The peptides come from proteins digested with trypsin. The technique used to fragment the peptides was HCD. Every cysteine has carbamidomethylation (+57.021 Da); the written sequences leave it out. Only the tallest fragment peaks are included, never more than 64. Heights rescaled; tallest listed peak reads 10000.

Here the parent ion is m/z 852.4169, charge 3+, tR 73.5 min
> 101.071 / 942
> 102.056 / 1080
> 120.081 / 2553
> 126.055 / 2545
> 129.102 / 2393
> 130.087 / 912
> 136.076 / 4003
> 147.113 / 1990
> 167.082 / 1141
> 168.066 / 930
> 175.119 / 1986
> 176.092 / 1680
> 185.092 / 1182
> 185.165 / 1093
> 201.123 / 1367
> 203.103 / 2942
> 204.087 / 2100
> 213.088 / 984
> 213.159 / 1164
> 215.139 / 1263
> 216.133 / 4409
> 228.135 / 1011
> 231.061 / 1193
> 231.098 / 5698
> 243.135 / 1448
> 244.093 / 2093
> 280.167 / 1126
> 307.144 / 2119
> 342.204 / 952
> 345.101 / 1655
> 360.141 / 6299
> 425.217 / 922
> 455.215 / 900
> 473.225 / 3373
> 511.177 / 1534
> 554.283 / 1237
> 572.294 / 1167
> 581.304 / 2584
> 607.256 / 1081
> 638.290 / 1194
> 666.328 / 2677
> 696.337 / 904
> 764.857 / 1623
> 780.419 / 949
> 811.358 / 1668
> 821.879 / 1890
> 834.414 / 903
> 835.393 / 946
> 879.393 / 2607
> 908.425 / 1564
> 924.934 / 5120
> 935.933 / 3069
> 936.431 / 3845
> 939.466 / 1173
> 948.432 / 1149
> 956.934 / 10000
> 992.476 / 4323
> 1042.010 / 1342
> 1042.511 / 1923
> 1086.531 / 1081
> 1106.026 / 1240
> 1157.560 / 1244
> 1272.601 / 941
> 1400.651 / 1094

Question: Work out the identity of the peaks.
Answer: y1 = 175.12 | y3 = 425.22 | y5 = 581.30 | y6 = 696.34 | y7 = 811.36 | y9 = 1086.53 | y10 = 1157.56 | y13 = 1400.65 | y15^2 = 764.86 | y16^2 = 821.88 | y17^2 = 879.39 | y18^2 = 935.93 | y19^2 = 992.48 | y20^2 = 1042.01 | b2 = 231.10 | b3 = 360.14 | b4 = 473.23 | b5 = 572.29 | b2-18 = 213.09 | b4-18 = 455.22 | b5-18 = 554.28 | a2 = 203.10 | internal-LV-28 = 185.17 | internal-LV = 213.16 | internal-EL-28 = 215.14 | internal-DD = 231.06 | internal-EL = 243.14 | internal-GAD = 244.09 | internal-ELV = 342.20 | imm(E) = 102.06 | imm(F) = 120.08 | imm(Y) = 136.08 | y18^2 isotope = 936.43 | y20^2 isotope = 1042.51

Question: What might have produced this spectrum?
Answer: TEELVLLDNGAGADAFKDDGVYSR (confidence 99%)

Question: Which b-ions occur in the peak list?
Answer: b2, b3, b4 and b5.

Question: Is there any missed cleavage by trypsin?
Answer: The peptide has 1, after K17.

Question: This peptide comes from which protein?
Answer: Calcium-activated chloride channel regulator 4A (Clca4a, Q6Q473, Mus musculus), residues 641 to 664; it is shared, with other genes numbering 1.

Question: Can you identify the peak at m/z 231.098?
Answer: m/z 231.098, ion b2, the first 2 residues (TE), charge 1+.